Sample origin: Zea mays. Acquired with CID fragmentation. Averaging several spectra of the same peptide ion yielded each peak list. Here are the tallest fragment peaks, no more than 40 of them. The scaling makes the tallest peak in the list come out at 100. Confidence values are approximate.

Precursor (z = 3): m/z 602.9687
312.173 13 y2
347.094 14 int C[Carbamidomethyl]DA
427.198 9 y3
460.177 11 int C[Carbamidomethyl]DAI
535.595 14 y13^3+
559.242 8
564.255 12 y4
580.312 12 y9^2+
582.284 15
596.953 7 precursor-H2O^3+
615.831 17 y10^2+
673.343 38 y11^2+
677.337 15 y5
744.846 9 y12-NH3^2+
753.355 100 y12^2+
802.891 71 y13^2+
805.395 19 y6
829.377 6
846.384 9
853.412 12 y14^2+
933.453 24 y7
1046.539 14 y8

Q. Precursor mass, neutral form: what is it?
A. The calculation (m/z − 1.00728) × 3 returns 1805.884 Da.

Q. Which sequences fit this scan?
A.
1. TTVC[Carbamidomethyl]DAIIQQLHDHR (confident)